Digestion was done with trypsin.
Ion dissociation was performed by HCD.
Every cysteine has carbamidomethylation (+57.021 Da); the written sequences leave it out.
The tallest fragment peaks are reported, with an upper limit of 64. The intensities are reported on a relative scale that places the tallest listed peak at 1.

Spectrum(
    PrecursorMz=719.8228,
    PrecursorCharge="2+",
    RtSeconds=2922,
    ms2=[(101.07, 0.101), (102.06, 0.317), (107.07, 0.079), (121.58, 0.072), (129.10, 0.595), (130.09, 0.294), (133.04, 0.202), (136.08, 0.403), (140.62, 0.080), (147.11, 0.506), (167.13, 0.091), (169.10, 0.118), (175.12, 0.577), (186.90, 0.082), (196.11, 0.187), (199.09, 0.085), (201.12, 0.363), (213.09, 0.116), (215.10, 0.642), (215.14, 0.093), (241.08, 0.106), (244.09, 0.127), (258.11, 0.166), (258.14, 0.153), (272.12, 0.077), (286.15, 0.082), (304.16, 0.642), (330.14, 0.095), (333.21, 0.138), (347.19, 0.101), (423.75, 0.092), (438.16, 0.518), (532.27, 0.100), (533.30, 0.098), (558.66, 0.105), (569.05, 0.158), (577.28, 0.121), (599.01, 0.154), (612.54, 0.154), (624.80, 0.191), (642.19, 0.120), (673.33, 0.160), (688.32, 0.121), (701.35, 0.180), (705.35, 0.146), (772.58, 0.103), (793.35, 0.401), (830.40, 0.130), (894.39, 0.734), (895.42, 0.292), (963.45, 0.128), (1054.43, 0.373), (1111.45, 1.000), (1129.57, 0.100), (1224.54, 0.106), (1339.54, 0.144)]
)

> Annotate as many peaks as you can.
immonium E = 102.06, y1-H2O = 129.10, y1-NH3 = 130.09, immonium C(cam) = 133.04, y1 = 147.11, b2 = 215.10, y3 = 333.21, y5 = 577.28, y6-H2O = 688.32, y7 = 793.35, y8 = 894.39, y9 = 1054.43, y10 = 1111.45, y11 = 1224.54

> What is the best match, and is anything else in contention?
VDLGCTSEEN(+0.98)SVK
Reliability: very high